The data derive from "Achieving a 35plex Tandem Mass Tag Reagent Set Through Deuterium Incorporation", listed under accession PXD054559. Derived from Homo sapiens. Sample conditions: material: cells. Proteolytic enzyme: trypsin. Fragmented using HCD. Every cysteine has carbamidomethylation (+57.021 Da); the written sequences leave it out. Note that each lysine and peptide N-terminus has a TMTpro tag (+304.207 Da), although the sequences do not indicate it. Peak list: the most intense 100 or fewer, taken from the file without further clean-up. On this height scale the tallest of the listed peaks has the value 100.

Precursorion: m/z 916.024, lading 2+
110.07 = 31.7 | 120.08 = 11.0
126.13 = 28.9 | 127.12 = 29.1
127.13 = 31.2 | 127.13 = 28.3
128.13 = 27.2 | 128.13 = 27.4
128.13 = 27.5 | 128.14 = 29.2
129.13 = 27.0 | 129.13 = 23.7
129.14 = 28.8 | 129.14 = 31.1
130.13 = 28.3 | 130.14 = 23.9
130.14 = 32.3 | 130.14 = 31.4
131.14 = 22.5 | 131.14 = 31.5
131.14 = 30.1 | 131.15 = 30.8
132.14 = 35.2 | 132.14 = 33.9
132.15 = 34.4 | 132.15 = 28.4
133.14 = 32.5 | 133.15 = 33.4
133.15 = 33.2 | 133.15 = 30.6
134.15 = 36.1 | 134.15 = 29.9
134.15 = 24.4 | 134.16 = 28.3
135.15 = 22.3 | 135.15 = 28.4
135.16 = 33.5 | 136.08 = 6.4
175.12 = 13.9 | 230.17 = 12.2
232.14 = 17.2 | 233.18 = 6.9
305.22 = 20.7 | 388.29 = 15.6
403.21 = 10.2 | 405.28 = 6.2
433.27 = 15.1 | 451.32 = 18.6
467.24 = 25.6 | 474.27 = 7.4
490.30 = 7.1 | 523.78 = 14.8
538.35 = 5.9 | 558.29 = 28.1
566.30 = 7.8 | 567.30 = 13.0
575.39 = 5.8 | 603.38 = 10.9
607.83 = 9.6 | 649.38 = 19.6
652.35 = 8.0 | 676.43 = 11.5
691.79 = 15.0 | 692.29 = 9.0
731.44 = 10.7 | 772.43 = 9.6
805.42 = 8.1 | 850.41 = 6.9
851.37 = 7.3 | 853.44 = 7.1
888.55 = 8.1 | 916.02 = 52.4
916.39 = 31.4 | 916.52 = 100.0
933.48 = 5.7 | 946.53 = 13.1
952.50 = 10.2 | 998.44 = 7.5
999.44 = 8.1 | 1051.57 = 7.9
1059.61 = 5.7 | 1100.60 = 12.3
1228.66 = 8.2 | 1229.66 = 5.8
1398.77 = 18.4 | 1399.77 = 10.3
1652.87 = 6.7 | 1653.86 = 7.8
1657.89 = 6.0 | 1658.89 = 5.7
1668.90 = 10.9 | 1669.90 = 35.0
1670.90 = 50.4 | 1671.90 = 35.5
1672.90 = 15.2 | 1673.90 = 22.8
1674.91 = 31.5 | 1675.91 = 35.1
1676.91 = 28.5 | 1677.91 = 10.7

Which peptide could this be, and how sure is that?
QGLQSQIAQVLEGR (near certain, 99%)

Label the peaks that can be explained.
126.13 = tag reporter; 127.12 = tag reporter; 127.13 = tag reporter; 127.13 = tag reporter; 128.13 = tag reporter; 128.13 = tag reporter; 128.13 = tag reporter; 128.14 = tag reporter; 129.13 = tag reporter; 129.13 = tag reporter; 129.14 = tag reporter; 129.14 = tag reporter; 130.13 = tag reporter; 130.14 = tag reporter; 130.14 = tag reporter; 130.14 = tag reporter; 131.14 = tag reporter; 131.14 = tag reporter; 131.14 = tag reporter; 131.15 = tag reporter; 132.14 = tag reporter; 132.14 = tag reporter; 132.15 = tag reporter; 132.15 = tag reporter; 133.14 = tag reporter; 133.15 = tag reporter; 133.15 = tag reporter; 133.15 = tag reporter; 134.15 = tag reporter; 134.15 = tag reporter; 134.15 = tag reporter; 134.16 = tag reporter; 135.15 = tag reporter; 135.15 = tag reporter; 135.16 = tag reporter; 175.12 = y1; 232.14 = y2; 305.22 = cleaved tag; 405.28 = a1; 433.27 = b1; 474.27 = y4; 490.30 = b2; 575.39 = a3; 603.38 = b3; 731.44 = b4; 772.43 = y7; 916.02 = precursor 2+; 916.52 = precursor 2+ M+1; 946.53 = b6; 1059.61 = b7; 1100.60 = y10; 1228.66 = y11; 1229.66 = y11 M+1; 1398.77 = y13; 1399.77 = y13 M+1

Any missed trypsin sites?
Count: 0.

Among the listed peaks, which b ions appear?
b1, b2, b3, b4, b6 and b7.

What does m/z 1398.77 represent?
m/z 1398.77 corresponds to y13, i.e. the last 13 residues (GLQSQIAQVLEGR), charge 1+.

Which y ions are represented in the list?
y1, y2, y4, y7, y10, y11 and y13.